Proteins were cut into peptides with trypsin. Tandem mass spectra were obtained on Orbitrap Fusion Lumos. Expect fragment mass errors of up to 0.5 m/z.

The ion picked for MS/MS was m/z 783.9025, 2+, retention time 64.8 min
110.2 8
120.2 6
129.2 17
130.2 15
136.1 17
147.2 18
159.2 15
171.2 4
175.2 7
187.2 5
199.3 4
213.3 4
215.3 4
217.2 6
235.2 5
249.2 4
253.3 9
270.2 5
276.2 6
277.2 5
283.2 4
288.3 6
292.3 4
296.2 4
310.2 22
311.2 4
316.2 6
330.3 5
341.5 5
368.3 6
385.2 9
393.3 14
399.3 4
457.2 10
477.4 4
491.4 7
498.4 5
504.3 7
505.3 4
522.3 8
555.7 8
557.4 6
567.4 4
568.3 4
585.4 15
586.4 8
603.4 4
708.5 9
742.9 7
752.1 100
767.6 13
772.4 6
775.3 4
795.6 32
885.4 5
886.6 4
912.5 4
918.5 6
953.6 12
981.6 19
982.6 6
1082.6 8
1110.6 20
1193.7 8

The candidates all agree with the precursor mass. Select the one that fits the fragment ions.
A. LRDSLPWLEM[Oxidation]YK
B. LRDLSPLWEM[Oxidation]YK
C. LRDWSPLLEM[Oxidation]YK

(B)
Matched b and y fragment ions: 14 for A, 16 for B and 11 for C.

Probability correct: 0.99
Fragment annotation:
147.2 → y1 +K
310.2 → y2 +Y
457.2 → y3 +M[Oxidation]
586.4 → y4 +E
772.4 → y5 +W
885.4 → y6 +L
270.2 → b2 +LR
385.2 → b3 +D
498.4 → b4 +L
585.4 → b5 +S
795.6 → b7 +PL
981.6 → b8 +W
1110.6 → b9 +E
129.2 → y1-H2O
292.3 → y2-H2O
253.3 → b2-NH3
368.3 → b3-NH3
567.4 → b5-H2O
557.4 → a5
767.6 → a7
953.6 → a8
1082.6 → a9
136.1 → imm(Y)
159.2 → imm(W)